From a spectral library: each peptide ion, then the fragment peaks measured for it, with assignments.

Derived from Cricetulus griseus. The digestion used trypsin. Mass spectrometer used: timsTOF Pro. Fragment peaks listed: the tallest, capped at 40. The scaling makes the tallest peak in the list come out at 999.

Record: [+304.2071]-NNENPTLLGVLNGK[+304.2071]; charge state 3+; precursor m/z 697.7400
102.055(56) [immonium E]
171.113(214) [int(LG)]
181.094(231)
195.078(66)
199.112(103)
230.170(41)
253.243(751)
255.250(911)
257.253(984)
261.270(935)
265.284(954)
277.156(40)
305.213(68) [cleaved tag]
419.257(65) [b(1)]
451.320(77) [y(1)]
508.340(220) [y(2)]
533.298(154) [b(2)]
587.347(42)
605.355(98) [y(3)-17]
622.382(417) [y(3)]
633.343(68)
662.340(442) [b(3)]
718.438(61) [y(4)-17]
731.361(47)
735.465(309) [y(4)]
748.389(75) [a(4)]
759.362(76) [b(4)-17]
775.381(65)
776.383(999) [b(4)]
834.532(65) [y(5)]
873.428(62) [b(5)]
874.529(43) [y(6)-17]
891.556(190) [y(6)]
929.461(105)
939.442(201)
956.473(363) [b(6)-18]
974.487(270) [b(6)]
1004.638(70) [y(7)]
1069.560(182) [b(7)-18]
1087.571(118) [b(7)]
Certainty: 99%